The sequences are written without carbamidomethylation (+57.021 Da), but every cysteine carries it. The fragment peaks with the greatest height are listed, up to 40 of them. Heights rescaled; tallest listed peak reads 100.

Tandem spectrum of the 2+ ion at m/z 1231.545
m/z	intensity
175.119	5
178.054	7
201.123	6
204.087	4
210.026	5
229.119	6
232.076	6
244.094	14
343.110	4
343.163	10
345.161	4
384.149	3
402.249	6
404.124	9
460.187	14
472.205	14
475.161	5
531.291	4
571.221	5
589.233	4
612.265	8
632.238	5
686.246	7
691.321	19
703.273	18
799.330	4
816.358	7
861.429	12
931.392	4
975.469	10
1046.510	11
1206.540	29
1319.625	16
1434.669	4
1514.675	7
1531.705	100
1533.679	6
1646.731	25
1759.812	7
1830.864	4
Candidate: DINECALDPDICANGICENLR 99%
Formula: C98H160N30O38S3; Calculated mass: 2461.0672 Da; Intensity explained: 89%; Bond coverage: 16 of 20; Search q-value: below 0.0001; From protein: Fibrillin-2 (FBN2, P35556); Species: Homo sapiens; Precursor neutral mass: 2461.075 Da; Order not shown by the fragments: D1-I2, P9-D10, G15-I16, N19-L20
Matched peaks: 175.12 -> y1, 201.12 -> a2, 229.12 -> b2, 232.08 -> int(CA), 244.09 -> int(NE), 343.16 -> b3, 345.16 -> int(CAL), 402.25 -> y3, 404.12 -> int(NEC), 460.19 -> int(CALD), 472.21 -> b4, 475.16 -> int(NECA), 531.29 -> y4, 632.24 -> b5, 686.25 -> b6-NH3, 691.32 -> y5, 703.27 -> b6, 799.33 -> b7-NH3, 816.36 -> b7, 861.43 -> y7, 931.39 -> b8, 975.47 -> y8, 1046.51 -> y9, 1206.54 -> y10, 1319.63 -> y11, 1514.68 -> y13-NH3, 1531.71 -> y13, 1646.73 -> y14, 1759.81 -> y15, 1830.86 -> y16

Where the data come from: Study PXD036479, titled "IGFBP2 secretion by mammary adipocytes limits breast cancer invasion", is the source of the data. The sample was prepared from Homo sapiens. The sample: material: conditioned medium; extract: GFP-trap immunoprecipitation after DTBP cross-linking. For digestion, trypsin was used. Note that the data were acquired on Q Exactive HF with HCD fragmentation.